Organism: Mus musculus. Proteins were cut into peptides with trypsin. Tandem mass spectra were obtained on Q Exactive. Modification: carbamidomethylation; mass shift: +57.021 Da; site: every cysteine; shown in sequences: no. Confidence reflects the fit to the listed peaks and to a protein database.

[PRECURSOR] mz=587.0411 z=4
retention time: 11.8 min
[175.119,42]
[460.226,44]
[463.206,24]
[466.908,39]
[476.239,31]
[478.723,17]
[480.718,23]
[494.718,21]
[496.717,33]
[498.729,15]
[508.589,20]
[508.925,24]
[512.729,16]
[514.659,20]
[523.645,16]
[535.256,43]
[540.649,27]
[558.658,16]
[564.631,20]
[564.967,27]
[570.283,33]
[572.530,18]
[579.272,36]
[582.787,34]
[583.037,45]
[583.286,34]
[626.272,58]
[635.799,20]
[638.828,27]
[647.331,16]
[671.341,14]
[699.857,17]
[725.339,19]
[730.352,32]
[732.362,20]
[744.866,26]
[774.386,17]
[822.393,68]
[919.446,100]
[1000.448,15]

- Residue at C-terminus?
  Arginine, symbol R.

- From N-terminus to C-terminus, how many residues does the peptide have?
  Residues: 20.

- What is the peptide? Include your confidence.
  RPMGQMRPDNSK[+28.0313]PPVYGACR (strong)

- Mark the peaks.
  175.119 (y1) | 460.226 (y8^2) | 463.206 (y4) | 476.239 (b12^3) | 508.589 (b13^3) | 508.925 (b13^3 M+1) | 535.256 (b9^2) | 570.283 (b5) | 582.787 (precursor-NH3^4) | 583.037 (precursor-NH3^4 M+1) | 583.286 (precursor-NH3^4 M+2) | 626.272 (y5) | 635.799 (b11^2) | 638.828 (y11^2) | 647.331 (b17^3) | 725.339 (y6) | 730.352 (y19^3) | 744.866 (y13^2) | 822.393 (y7) | 919.446 (y8)

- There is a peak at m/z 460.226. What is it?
  mz=460.226; ion=y8^2; description=the last 8 residues (PPVYGACR), charge 2+

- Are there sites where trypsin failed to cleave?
  No.